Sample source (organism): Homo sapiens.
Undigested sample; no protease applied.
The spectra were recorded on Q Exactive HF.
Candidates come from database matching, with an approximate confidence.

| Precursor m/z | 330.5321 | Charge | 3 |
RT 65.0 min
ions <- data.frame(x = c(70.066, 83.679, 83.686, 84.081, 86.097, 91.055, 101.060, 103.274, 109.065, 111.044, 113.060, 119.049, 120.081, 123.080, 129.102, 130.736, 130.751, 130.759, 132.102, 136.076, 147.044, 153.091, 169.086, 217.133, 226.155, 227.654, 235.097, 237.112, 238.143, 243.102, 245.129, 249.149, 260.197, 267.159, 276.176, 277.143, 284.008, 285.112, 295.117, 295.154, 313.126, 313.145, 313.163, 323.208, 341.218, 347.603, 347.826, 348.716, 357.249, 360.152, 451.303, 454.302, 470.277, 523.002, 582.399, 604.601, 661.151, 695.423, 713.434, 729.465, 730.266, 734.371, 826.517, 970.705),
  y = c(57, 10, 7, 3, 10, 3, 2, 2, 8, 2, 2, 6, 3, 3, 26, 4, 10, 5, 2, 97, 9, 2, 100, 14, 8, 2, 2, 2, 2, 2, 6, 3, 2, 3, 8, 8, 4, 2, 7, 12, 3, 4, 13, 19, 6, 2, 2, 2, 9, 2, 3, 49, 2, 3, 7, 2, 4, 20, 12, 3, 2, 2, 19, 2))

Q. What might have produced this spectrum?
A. {"YPFKPPKI": 0.99}

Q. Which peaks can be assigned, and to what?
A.
- 132.10: y1+
- 260.20: y2+
- 357.25: y3+
- 454.30: y4+
- 227.65: y4++
- 582.40: y5+
- 729.47: y6+
- 826.52: y7+
- 276.18: y7+++
- 323.21: int(KPP)
- 451.30: int(KPPK)
- 470.28: int(PFKP)
- 695.42: int(PFKPPK)
- 70.07: P immonium
- 84.08: K-NH3 immonium
- 86.10: L/I immonium
- 120.08: F immonium
- 136.08: Y immonium